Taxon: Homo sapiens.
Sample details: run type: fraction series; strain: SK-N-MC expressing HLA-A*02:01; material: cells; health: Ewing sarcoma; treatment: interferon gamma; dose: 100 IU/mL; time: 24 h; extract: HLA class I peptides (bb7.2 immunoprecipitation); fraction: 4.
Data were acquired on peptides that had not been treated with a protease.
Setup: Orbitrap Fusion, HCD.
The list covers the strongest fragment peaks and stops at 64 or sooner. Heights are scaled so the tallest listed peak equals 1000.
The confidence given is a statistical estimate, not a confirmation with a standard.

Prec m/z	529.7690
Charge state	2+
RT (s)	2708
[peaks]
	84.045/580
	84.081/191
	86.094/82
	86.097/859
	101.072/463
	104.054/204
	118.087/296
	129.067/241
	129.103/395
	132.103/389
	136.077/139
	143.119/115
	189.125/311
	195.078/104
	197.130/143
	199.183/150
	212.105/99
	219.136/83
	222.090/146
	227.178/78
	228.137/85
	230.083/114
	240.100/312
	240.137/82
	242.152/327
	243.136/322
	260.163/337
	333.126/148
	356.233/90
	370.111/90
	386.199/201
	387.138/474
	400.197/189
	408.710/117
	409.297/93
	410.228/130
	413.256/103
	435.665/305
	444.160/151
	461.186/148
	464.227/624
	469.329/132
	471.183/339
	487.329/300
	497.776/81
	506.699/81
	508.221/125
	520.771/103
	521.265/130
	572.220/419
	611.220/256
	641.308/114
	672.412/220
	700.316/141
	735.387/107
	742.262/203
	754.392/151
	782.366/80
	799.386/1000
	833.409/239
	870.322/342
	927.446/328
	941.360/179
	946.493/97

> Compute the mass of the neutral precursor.
1057.523 Da, found by subtracting 1.00728 from the m/z and multiplying the difference by 2.

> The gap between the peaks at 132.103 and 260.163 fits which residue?
The spacing of 128.060 matches glutamine (Q), whose residue mass is 128.059.

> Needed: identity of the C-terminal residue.
Leucine or isoleucine, written L/I.

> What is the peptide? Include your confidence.
  (pyro)-QQM(ox)GQKVQL (prob. 99%)

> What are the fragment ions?
132.10 (y1+) | 260.16 (y2+) | 487.33 (y4+) | 672.41 (y6+) | 410.23 (y7++) | 240.10 (b2+) | 387.14 (b3+) | 444.16 (b4+) | 572.22 (b5+) | 700.32 (b6+) | 799.39 (b7+) | 400.20 (b7++) | 927.45 (b8+) | 464.23 (b8++) | 242.15 (y2-H2O+) | 243.14 (y2-NH3+) | 222.09 (b2-H2O+) | 370.11 (b3-NH3+) | 508.22 (b5-CH4SO+) | 735.39 (b7-CH4SO+) | 782.37 (b7-NH3+) | 84.05 (a1+) | 212.11 (a2+) | 497.78 (prec-CH4SO++) | 520.77 (prec-H2O++) | 521.27 (prec-NH3++) | 228.14 (int VQ) | 333.13 (int QM(ox)G) | 356.23 (int QKV) | 413.26 (int GQKV) | 461.19 (int QM(ox)GQ) | 84.08 (imm K-NH3) | 86.10 (imm L/I) | 101.07 (imm Q) | 104.05 (imm M)
Probable co-eluting peptide: YM(ox)ENGMQAV/2 at m/z 529.72, with 118.09 (y1+) | 189.13 (y2+) | 611.22 (b5+) | 742.26 (b6+) | 870.32 (b7+) | 941.36 (b8+)